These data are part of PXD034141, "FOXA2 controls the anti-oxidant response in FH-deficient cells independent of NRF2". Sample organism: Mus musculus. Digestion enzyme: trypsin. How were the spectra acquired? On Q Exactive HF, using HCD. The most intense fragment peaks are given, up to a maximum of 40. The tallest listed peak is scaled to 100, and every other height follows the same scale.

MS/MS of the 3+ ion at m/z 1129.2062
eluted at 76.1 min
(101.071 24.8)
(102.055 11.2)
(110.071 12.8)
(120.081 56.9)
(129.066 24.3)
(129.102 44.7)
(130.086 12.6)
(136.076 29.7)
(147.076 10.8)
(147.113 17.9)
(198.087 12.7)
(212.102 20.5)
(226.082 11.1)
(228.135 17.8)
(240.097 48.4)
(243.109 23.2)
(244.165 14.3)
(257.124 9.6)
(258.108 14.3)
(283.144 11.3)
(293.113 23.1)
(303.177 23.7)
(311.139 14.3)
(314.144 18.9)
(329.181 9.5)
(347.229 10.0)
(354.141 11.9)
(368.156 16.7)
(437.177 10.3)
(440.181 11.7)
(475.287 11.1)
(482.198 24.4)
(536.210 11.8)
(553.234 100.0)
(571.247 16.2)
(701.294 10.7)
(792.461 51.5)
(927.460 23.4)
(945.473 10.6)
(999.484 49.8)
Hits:
1. EQQNAFYEILNM(+15.99)PNLNEEQRN(+0.98)GFIQSLK picked at isotope +1: 20%
2. EQQNAFYEILN(+0.98)M(+15.99)PNLNEEQRN(+0.98)GFIQSLK: 10%
3. EQQNAFYEILNM(+15.99)PN(+0.98)LNEEQRN(+0.98)GFIQSLK: 10%
4. EQQNAFYEILNM(+15.99)PNLN(+0.98)EEQRN(+0.98)GFIQSLK: 10%
Identified fragments under the best match: 147.11 [y1], 347.23 [y3], 475.29 [y4], 792.46 [y7], 258.11 [b2], 571.25 [b5], 129.10 [y1-H2O], 130.09 [y1-NH3], 240.10 [b2-H2O], 368.16 [b3-H2O], 482.20 [b4-H2O], 553.23 [b5-H2O], 701.29 [b6-NH3], 102.06 [a1], 212.10 [int. PN], 228.14 [int. LN], 243.11 [int. QN], 257.12 [int. QQ], 283.14 [int. FY-CO], 293.11 [int. YE], 311.14 [int. FY], 314.14 [int. QNA], 329.18 [int. IQS], 440.18 [int. FYE], 101.07 [immonium Q], 120.08 [immonium F], 136.08 [immonium Y]